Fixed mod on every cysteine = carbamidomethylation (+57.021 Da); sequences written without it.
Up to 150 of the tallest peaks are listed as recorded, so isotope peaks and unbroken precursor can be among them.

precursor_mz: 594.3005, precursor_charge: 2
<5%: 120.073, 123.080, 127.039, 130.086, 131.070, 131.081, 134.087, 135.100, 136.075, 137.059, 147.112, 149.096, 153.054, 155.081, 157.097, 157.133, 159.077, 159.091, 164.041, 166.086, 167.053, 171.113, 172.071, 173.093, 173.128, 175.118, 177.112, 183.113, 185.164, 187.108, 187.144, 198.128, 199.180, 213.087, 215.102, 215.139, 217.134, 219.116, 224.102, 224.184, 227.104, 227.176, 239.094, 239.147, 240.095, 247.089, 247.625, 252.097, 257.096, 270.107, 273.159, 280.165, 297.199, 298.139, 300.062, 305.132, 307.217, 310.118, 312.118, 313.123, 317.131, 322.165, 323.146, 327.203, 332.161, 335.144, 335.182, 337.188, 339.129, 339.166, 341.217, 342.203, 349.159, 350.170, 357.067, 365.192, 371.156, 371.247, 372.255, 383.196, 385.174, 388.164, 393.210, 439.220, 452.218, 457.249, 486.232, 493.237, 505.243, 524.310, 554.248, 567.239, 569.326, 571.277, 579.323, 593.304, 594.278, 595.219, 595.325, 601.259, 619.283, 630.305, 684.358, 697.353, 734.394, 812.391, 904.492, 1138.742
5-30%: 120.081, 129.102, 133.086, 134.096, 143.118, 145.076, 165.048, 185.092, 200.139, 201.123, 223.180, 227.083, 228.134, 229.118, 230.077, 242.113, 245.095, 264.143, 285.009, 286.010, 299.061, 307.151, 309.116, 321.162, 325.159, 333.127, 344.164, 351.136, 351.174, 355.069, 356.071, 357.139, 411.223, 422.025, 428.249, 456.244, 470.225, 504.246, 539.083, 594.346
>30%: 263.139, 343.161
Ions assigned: 166.086 y1, 263.139 y2, 350.170 y3, 504.246 y5, 229.118 b2, 343.161 b3, 456.244 b4, 569.326 b5, 684.358 b6, 332.161 y3-H2O, 486.232 y5-H2O, 601.259 y6-H2O, 439.220 b4-NH3, 201.123 a2, 428.249 a4, 224.102 int PGS-H2O, 242.113 int PGS, 270.107 int DPG, 339.166 int PGSP, 341.217 int NLI, 342.203 int LID, 357.139 int DPGS, 120.081 F immonium, 264.143 y2 M+1, 344.164 b3 M+1, 457.249 b4 M+1
Top candidate: IDNLIDPGSPF
Confidence: very strong
Mods: none
Error: -0.5 ppm
Explained intensity: 40%
Protein: Methylcrotonoyl-CoA carboxylase beta chain, mitochondrial (MCCC2, Q9HCC0)
Observed mass: 1186.586 Da
Cleavage: one end was not made by the enzyme
Residues the ladder does not order: I1-D2, P7-G8

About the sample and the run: Organism of origin: Homo sapiens. BioID proximity labelling was used to assess how SUMOylation of the glucocorticoid receptor affects its protein-protein interactions. HEK293 Flp-In T-REx cells expressing a BirA*-fused SUMOylation-deficient GR mutant (K277,293,703R) were treated with dexamethasone or ethanol vehicle together with biotin, in triplicate. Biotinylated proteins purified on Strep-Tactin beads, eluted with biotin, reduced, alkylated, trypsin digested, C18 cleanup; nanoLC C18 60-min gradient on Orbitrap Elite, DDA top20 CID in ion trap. The sample: strain: Flp-In 293 T-REx; material: cells; genotype: BirA*-GR3KR SUMOylation-deficient glucocorticoid receptor (K277,293,703R), tetracycline-inducible; treatment: vehicle (ethanol); time: 6 h; extract: Strep-Tactin biotin pull-down. Proteins were digested with trypsin. Spectra from LTQ Orbitrap Elite, fragmentation method HCD.